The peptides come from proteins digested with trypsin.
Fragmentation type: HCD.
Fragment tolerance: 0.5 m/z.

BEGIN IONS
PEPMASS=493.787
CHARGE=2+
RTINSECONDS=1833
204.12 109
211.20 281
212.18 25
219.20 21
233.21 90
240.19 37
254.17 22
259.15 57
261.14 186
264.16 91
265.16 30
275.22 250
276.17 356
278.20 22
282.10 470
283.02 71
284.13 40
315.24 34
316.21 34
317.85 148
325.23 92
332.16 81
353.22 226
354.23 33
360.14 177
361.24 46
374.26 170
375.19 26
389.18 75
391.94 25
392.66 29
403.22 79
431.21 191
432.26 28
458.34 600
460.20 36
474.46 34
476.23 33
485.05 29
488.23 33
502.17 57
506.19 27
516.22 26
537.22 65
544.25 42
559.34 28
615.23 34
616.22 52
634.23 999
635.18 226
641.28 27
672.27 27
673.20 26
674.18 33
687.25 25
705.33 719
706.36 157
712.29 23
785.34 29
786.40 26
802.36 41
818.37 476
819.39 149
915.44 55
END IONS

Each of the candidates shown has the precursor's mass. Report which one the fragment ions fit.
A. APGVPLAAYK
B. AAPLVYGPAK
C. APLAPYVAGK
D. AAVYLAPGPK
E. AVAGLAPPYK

Which one? C, APLAPYVAGK. Matched b and y ions per candidate: 6 for A, 10 for B, 13 for C, 2 for D and 2 for E.

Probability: 99%
Annotation:
y2 +GK 204.12
y3 +A 275.22
y4 +V 374.26
y5 +Y 537.22
y6 +P 634.23
y6++ 317.85
y7 +A 705.33
y8 +L 818.37
y9 +P 915.44
y9++ 458.34
b3 +APL 282.10
b4 +A 353.22
b7 +PYV 712.29
b3-H2O 264.16
a3 254.17
a4 325.23
b4 iso1 354.23
y4 iso1 375.19
y6 iso1 635.18
y7 iso1 706.36
y8 iso1 819.39